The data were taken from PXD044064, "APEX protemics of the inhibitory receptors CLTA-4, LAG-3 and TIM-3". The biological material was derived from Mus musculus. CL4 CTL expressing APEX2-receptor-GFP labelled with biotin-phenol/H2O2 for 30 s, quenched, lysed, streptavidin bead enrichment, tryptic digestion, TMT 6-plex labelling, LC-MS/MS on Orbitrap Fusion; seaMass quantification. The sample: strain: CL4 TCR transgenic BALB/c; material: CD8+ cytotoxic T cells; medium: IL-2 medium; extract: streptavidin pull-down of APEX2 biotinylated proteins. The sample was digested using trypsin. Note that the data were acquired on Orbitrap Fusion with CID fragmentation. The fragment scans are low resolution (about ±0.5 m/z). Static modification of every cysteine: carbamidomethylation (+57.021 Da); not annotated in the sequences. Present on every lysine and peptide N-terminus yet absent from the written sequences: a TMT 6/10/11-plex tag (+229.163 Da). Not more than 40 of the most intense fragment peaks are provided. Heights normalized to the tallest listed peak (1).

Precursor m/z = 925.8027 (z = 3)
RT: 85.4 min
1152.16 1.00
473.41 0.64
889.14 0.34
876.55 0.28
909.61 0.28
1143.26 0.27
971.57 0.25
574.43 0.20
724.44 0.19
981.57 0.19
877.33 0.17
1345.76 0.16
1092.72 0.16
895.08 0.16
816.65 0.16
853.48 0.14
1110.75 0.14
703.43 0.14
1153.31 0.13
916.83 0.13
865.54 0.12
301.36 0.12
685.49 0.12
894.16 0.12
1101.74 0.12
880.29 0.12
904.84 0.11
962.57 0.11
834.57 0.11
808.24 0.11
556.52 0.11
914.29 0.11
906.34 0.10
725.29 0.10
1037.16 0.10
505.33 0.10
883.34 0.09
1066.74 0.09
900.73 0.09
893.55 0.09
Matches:
1) APGTPAPVQEENDSTAFMETPK | 90%
PTMs: only the fixed ones; Error: +0.9 ppm; Bond coverage: 8 of 21; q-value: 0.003; Species: Mus musculus; Observed mass: 2774.386 Da
Annotation:
- 1152.16: b20 2+
- 473.41: y2
- 889.14: b16-H2O 2+
- 1143.26: b20-H2O 2+
- 971.57: b17 2+
- 574.43: y3
- 724.44: b6
- 981.57: y6
- 1092.72: b19-H2O 2+
- 853.48: b15-H2O 2+
- 1110.75: y18 2+
- 703.43: y4
- 301.36: b1
- 685.49: y4-H2O
- 1101.74: b19 2+ or y18-H2O 2+
- 962.57: b17-H2O 2+
- 834.57: y5
- 725.29: b6 isotope
- 1037.16: b18 2+